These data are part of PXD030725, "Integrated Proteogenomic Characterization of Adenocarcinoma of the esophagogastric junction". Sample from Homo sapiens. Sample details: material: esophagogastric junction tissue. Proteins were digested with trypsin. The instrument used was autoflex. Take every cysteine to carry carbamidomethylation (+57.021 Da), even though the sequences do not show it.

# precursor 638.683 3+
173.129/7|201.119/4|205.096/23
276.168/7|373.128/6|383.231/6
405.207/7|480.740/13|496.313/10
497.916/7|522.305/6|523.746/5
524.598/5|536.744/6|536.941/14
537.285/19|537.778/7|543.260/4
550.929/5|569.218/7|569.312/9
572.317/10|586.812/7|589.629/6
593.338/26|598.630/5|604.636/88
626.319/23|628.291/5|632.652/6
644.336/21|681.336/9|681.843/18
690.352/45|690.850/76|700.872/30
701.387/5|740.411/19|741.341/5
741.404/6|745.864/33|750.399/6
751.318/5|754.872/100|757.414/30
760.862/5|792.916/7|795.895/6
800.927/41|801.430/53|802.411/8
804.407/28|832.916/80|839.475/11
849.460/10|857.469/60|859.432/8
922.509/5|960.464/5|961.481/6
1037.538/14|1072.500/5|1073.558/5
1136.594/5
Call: SLLSILDVITGHQHPQR (99%)
Mods: none
Chemical formula: C84H140N26O25
Share of listed intensity explained: 29%
Bonds covered: 11 of 16
Termini: one end was not made by the enzyme
Peak annotations: 173.129 = a2, 383.231 = b4-H2O, 480.740 = y8 2+, 496.313 = b5-H2O, 537.285 = y4, 586.812 = y10 2+, 644.336 = y11 2+, 700.872 = y12 2+, 757.414 = y13 2+, 800.927 = y14 2+, 801.430 = y14 2+ isotope, 802.411 = y6, 857.469 = y15 2+, 859.432 = y7, 960.464 = y8, 1073.558 = y9